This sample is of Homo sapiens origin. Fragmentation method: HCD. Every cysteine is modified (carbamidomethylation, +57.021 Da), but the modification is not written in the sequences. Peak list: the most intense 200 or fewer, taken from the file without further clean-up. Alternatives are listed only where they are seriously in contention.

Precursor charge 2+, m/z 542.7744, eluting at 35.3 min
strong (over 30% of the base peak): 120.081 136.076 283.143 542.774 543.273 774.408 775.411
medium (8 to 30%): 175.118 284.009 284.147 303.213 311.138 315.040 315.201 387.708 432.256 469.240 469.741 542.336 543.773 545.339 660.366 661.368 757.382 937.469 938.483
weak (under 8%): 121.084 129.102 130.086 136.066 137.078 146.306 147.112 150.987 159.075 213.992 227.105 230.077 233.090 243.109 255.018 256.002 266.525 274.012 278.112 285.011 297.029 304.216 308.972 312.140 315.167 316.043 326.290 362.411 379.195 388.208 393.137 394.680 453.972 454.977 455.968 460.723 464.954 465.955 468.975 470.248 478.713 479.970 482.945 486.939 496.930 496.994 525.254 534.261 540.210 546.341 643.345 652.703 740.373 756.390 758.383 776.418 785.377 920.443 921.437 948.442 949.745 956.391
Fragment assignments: 175.12: y1+, 303.21: y2+, 432.26: y3+, 545.34: y4+, 660.37: y5+, 774.41: y6+, 387.71: y6++, 937.47: y7+, 469.24: y7++, 311.14: b2+, 540.21: b4+, 643.35: y5-NH3+, 757.38: y6-NH3+, 379.20: y6-NH3++, 920.44: y7-NH3+, 460.72: y7-NH3++, 283.14: a2+, 534.26: parent-NH3++, 542.77: parent++, 230.08: int(ND), 278.11: int(YN), 393.14: int(YND), 120.08: F immonium, 136.08: Y immonium, 121.08: F immonium isotope, 137.08: Y immonium isotope, 284.15: a2+ isotope, 304.22: y2+ isotope, 312.14: b2+ isotope, 388.21: y6++ isotope, 469.74: y7++ isotope, 543.27: parent++ isotope, 543.77: parent++ 2nd isotope, 546.34: y4+ isotope, 661.37: y5+ isotope, 758.38: y6-NH3+ isotope, 775.41: y6+ isotope, 776.42: y6+ 2nd isotope
Candidate peptides:
  FYNDIEKR | 0.99
PTMs: none
Formula: C49H73N13O15
Mass error: -0.6 ppm
Intensity explained: 83%
Bonds covered: 7 of 7
Protein: Acyl-coenzyme A thioesterase THEM4 (THEM4, Q5T1C6)
Order not fixed by the main ion series: none